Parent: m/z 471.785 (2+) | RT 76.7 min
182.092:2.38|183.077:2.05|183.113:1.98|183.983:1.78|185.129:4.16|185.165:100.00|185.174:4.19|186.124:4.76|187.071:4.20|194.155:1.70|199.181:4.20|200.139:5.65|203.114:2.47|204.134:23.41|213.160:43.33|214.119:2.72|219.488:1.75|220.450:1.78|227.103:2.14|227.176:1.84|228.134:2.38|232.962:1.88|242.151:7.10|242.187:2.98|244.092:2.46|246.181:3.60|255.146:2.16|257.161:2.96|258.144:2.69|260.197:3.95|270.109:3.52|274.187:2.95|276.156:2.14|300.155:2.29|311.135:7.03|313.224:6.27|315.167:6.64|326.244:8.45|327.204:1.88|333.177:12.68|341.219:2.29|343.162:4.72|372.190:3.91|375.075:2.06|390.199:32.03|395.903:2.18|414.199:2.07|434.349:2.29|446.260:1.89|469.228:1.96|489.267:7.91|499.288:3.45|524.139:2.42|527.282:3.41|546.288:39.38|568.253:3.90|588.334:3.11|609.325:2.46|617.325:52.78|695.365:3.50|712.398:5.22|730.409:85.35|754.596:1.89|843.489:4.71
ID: VILAGVGEGK (secure, 99%)
PTMs: none | Molecular formula: C42H75N11O13 | Matched intensity: 81% | Cleavages seen: 8 of 9 | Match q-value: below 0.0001 | Source protein: Probable cytosol aminopeptidase (pepA, Q8KD74) | Position in protein: 70-79 | Species: Chlorobaculum tepidum | Precursor neutral mass: 941.555 Da | Order taken from the database: G9-K10
Fragment annotation:
ion	m/z
y2	204.134
y3	333.177
y4	390.199
y5	489.267
y6	546.288
y7	617.325
y8	730.409
y9	843.489
b2	213.160
b3	326.244
y2-H2O	186.124
y3-H2O	315.167
y4-H2O	372.190
y8-H2O	712.398
a2	185.165
int. LA	185.129
int. GE	187.071
int. IL-CO	199.181
int. GVG	214.119
int. IL	227.176
int. AGV	228.134
int. LAG	242.151
int. GEG	244.092
int. LAGV	341.219
int. GVGE	343.162

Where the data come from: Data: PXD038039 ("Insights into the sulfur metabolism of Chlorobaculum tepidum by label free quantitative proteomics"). Species sampled: Chlorobaculum tepidum TLS. Digest: trypsin. The spectra were recorded with HCD fragmentation.